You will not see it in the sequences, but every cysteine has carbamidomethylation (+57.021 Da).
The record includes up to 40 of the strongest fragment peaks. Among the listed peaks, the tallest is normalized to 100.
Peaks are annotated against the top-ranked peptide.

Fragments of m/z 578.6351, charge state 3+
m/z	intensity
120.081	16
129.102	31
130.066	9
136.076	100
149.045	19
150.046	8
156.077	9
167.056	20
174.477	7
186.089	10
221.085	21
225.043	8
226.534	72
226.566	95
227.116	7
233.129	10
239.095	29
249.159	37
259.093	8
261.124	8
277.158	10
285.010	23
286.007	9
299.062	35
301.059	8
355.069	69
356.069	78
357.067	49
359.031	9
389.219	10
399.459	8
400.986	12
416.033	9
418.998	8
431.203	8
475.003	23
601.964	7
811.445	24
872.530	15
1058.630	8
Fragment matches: [(227.116, "y2"), (431.203, "y4"), (811.445, "y8"), (277.158, "b2"), (249.159, "a2"), (389.219, "PYK internal"), (120.081, "imm. F"), (136.076, "imm. Y")]
Proposed sequence: YLEEPYKPLAVFGHA (confidence 0.90)
PTMs: none
Molecular formula: C84H120N18O22
Calculated mass: 1732.8825 Da
Error: +0.6 ppm
Share of listed intensity explained: 22%
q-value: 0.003
Observed mass: 1732.883 Da
Residues whose order the peaks leave open: Y1-L2, E3-K7, P8-V11, F12-G13, H14-A15

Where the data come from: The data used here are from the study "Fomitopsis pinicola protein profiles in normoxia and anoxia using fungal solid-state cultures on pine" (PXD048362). The origin of the sample is Fomitopsis pinicola. The peptides result from digestion with trypsin. The data come from Orbitrap Exploris 480.